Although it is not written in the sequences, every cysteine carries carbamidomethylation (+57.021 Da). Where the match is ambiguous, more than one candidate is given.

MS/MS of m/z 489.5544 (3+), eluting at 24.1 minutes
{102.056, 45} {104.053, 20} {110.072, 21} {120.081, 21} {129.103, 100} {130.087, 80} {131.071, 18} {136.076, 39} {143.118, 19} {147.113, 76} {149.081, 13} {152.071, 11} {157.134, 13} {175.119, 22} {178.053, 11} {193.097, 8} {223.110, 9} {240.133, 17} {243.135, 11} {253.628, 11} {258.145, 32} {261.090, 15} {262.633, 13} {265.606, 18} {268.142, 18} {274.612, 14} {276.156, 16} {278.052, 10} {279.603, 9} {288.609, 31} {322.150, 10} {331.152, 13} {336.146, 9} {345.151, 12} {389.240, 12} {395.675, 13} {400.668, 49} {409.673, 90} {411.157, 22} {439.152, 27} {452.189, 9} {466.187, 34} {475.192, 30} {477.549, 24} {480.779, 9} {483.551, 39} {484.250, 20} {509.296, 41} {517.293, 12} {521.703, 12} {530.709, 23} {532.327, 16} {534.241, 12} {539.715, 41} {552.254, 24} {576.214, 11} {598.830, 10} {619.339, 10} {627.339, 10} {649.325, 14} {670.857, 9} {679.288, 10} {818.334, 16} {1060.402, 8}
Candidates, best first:
* EREHLEMELEK and an aluminium ion in place of three protons (+23.958 Da), position not fixed by the fragments [90%]
Observed mass: 1465.641 Da
Interpreted peaks:
m/z 147.113: y1
m/z 276.156: y2
m/z 389.240: y3
m/z 649.325: y5
m/z 439.152: b3
m/z 576.214: b4
m/z 288.609: b4++
m/z 345.151: b5++
m/z 818.334: b6
m/z 409.673: b6++
m/z 475.192: b7++
m/z 539.715: b8++
m/z 129.103: y1-H2O
m/z 130.087: y1-NH3
m/z 258.145: y2-H2O
m/z 268.142: b2-H2O
m/z 279.603: b4-H2O++
m/z 336.146: b5-H2O++
m/z 400.668: b6-H2O++
m/z 466.187: b7-H2O++
m/z 1060.402: b8-H2O
m/z 530.709: b8-H2O++
m/z 102.056: a1
m/z 411.157: a3
m/z 483.551: precursor-H2O+++
m/z 243.135: int LE
m/z 261.090: int EM
m/z 104.053: imm M
m/z 110.072: imm H

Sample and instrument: The material is from Mus musculus. Proximity labelling study identifying proteins near mitofusin 2: biotinylated proteins from mouse B16F10 melanoma cells stably expressing TurboID-MFN2 were enriched on streptavidin beads and analysed by proteomics. Experimental condition: strain: B16F10; material: cells; genotype: stable expression of TurboID-MFN2; extract: streptavidin pull-down of biotinylated proteins. Digestion was done with trypsin. Acquired on Q Exactive with HCD.